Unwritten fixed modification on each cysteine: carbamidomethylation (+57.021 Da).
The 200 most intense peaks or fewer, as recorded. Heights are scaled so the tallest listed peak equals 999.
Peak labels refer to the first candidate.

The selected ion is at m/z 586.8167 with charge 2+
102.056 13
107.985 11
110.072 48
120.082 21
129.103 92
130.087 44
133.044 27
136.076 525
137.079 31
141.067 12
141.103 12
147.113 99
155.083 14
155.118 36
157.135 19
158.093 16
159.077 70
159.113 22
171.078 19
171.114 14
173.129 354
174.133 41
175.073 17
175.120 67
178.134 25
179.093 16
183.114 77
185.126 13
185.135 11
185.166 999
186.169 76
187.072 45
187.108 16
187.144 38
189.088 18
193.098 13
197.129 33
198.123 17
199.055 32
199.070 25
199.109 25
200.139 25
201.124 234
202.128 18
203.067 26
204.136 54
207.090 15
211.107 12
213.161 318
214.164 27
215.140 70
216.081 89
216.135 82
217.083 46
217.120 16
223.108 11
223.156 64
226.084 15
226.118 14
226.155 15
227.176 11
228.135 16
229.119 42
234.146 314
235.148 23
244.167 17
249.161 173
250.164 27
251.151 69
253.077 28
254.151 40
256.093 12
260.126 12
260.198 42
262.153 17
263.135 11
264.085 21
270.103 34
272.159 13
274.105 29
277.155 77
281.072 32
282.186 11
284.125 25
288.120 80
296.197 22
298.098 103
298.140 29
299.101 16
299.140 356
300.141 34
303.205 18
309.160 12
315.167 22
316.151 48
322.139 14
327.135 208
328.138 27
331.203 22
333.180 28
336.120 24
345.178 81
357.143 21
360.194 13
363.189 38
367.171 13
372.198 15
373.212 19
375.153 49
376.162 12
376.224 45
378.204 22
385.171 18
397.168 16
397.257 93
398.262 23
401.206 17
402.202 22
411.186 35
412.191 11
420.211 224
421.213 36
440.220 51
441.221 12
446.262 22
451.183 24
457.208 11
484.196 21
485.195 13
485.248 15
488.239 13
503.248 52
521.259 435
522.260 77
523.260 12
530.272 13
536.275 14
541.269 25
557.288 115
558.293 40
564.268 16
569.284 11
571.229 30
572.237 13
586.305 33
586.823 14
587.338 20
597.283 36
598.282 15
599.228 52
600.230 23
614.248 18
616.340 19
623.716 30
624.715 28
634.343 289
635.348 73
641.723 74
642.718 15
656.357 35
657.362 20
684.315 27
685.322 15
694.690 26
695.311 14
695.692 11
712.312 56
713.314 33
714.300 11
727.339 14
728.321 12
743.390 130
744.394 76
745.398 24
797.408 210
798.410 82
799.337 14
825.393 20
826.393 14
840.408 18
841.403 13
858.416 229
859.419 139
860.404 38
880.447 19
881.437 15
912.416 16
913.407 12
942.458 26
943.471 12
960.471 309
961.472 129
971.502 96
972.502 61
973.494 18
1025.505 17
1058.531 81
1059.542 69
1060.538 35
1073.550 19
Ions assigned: {"147.11": "y1 +K", "234.15": "y2 +S", "363.19": "y3 +E", "420.21": "y4 +G", "521.26": "y5 +T", "634.34": "y6 +I", "797.41": "y7 +Y", "960.47": "y8 +Y", "1073.55": "y9 +I", "213.16": "b2 +VI", "376.22": "b3 +Y", "129.10": "y1-18", "130.09": "y1-17", "216.14": "y2-18", "217.12": "y2-17", "345.18": "y3-18", "402.20": "y4-18", "503.25": "y5-18", "309.16": "y6-17^2", "942.46": "y8-18", "185.17": "a2", "141.07": "int. TG-18", "159.08": "int. TG", "187.07": "int. GE", "187.14": "int. IT-28", "189.09": "int. ES-28", "197.13": "int. IT-18", "199.07": "int. ES-18", "215.14": "int. IT", "217.08": "int. ES", "249.16": "int. IY-28", "256.09": "int. GES-18", "274.11": "int. GES", "277.16": "int. IY", "288.12": "int. TGE", "299.14": "int. YY-28", "327.14": "int. YY", "360.19": "int. YIT-18", "375.15": "int. TGES", "378.20": "int. YIT", "401.21": "int. ITGE", "440.22": "int. IYY", "541.27": "int. YYIT", "102.06": "immonium E", "136.08": "immonium Y", "137.08": "immonium Y 13C", "186.17": "a2 13C", "214.16": "b2 13C", "235.15": "y2 13C", "250.16": "int. IY-28 13C", "300.14": "int. YY-28 13C", "328.14": "int. YY 13C", "421.21": "y4 13C", "441.22": "int. IYY 13C", "522.26": "y5 13C", "523.26": "y5 13C2", "635.35": "y6 13C", "798.41": "y7 13C", "961.47": "y8 13C"}
ID: VIYYITGESK - very high
Mods: none
Elemental formula: C55H85N11O17
Precursor error: +5.4 ppm
Precursor neutral mass: 1171.619 Da

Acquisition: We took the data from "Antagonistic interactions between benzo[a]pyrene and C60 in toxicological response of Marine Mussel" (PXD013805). Source organism: Mytilus galloprovincialis. Sample details: material: digestive gland. Proteins were proteolysed with trypsin. Mass spectrometer: LTQ Orbitrap Velos.